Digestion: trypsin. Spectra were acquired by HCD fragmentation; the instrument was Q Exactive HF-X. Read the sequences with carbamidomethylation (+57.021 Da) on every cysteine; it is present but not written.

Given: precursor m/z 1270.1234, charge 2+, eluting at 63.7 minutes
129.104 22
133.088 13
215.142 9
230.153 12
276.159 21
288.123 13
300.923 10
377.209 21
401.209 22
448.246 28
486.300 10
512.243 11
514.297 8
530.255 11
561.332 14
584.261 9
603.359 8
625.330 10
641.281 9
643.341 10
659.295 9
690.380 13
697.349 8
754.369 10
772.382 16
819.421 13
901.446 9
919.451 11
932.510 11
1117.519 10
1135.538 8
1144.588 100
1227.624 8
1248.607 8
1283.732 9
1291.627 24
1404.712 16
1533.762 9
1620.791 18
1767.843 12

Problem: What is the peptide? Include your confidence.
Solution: LTADLEEFSELM(ox)PDLEELATKE
Probability: 0.99
Not ruled out: none in contention

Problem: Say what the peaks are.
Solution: 276.159 -> y2, 377.209 -> y3, 448.246 -> y4, 561.332 -> y5, 690.380 -> y6, 819.421 -> y7, 932.510 -> y8, 1144.588 -> y10, 1291.627 -> y11, 1404.712 -> y12, 1533.762 -> y13, 1620.791 -> y14, 215.142 -> b2, 401.209 -> b4, 514.297 -> b5, 643.341 -> b6, 772.382 -> b7, 919.451 -> b8, 1135.538 -> b10, 1248.607 -> b11, 1227.624 -> y11-CH4SO, 625.330 -> b6-H2O, 754.369 -> b7-H2O, 901.446 -> b8-H2O, 1117.519 -> b10-H2O, 486.300 -> a5, 230.153 -> int(TK), 288.123 -> int(TAD), 584.261 -> int(PDLEE), 697.349 -> int(PDLEEL)

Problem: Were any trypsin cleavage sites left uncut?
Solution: It contains 1, located after K21.

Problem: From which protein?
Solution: Gas vesicle protein (CKN69_08450, A0A7Z8G518, Carnobacterium divergens), residues 103 to 124.

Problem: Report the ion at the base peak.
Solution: Ion: y10. m/z: 1144.588. Corresponds to the last 10 residues (PDLEELATKE), charge 1+.